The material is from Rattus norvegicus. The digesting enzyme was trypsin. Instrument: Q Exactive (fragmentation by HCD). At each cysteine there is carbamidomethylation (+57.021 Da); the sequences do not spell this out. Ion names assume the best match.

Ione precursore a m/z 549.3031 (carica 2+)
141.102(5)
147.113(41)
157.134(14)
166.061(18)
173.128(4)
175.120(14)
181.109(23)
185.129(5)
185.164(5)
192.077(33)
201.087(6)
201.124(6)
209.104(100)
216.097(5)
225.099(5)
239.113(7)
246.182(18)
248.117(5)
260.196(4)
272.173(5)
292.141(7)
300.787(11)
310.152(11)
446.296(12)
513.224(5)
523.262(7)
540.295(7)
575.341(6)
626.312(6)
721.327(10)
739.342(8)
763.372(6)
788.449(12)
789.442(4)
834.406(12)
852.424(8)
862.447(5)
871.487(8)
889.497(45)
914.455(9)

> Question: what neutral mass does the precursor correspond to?
First m/z − 1.00728, then × 2: 1096.592 Da.

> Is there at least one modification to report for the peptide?
Nope.

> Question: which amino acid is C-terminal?
It is lysine (K).

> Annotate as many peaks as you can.
147.113 = y(1); 173.128 = int SL-CO; 181.109 = a(2); 201.124 = int SL; 209.104 = b(2); 216.097 = int TN; 239.113 = int HT; 246.182 = y(2); 292.141 = b(3)-H2O; 310.152 = b(3); 446.296 = y(4); 523.262 = b(5); 540.295 = parent-H2O++; 575.341 = y(5); 721.327 = b(7)-H2O; 739.342 = b(7); 788.449 = y(7); 834.406 = b(8)-H2O; 852.424 = b(8); 871.487 = y(8)-H2O; 889.497 = y(8)

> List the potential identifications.
1. AHTNVESLVK	confident, 99%

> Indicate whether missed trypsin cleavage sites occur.
There are none.